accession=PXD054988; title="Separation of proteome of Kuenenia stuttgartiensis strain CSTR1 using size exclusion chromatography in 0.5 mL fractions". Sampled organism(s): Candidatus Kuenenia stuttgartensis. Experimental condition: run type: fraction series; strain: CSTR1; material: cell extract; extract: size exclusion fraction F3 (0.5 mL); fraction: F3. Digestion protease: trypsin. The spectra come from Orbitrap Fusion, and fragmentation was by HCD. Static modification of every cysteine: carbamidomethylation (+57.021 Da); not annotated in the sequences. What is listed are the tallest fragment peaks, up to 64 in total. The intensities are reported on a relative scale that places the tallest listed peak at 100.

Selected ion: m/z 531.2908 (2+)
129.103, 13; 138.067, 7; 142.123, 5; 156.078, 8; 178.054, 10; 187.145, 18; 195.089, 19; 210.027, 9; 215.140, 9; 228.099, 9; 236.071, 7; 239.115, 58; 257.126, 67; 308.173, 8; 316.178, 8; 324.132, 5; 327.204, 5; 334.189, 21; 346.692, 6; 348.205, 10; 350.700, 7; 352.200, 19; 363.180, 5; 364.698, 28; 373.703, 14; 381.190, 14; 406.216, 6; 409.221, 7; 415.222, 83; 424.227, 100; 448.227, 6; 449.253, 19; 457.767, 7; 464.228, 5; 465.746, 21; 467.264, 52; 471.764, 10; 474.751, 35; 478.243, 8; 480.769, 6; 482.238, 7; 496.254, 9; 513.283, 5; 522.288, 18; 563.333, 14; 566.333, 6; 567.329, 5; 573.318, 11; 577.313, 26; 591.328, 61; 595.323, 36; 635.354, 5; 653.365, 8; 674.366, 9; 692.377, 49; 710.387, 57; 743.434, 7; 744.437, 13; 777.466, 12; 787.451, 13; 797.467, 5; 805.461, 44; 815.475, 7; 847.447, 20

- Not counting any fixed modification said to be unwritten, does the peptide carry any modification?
  No, none to report.

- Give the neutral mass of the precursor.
  1060.567 Da, found by subtracting 1.00728 from the m/z and multiplying the difference by 2.

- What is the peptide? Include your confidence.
  ITHGSVPLHT, 99%

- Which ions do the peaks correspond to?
  - 187.145: a2
- 195.089: int HG
- 215.140: b2
- 239.115: y2-H2O
- 257.126: y2
- 334.189: b3-H2O
- 346.692: b7++
- 348.205: int PLH
- 352.200: b3
- 381.190: int HGSV
- 409.221: b4
- 415.222: y8-H2O++
- 424.227: y8++
- 449.253: y4-H2O
- 465.746: y9-H2O++
- 467.264: y4
- 471.764: b9++
- 474.751: y9++
- 478.243: b5-H2O
- 496.254: b5
- 522.288: precursor-H2O++
- 566.333: y5
- 567.329: a6
- 577.313: b6-H2O
- 595.323: b6
- 635.354: y6-H2O
- 653.365: y6
- 674.366: b7-H2O
- 692.377: b7
- 710.387: y7
- 777.466: a8
- 787.451: b8-H2O
- 805.461: b8
- 847.447: y8

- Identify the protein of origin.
  Small ribosomal subunit protein uS3 (rpsC, Q1Q151, Kuenenia stuttgartiensis), residues 168 to 177.

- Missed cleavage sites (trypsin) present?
  It has none.

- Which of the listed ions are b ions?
  b2, b3, b4, b5, b6, b7, b8 and b9.

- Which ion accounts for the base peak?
  The peak at m/z 424.227 is the ion y8++, which here means the last 8 residues (HGSVPLHT), charge 2+.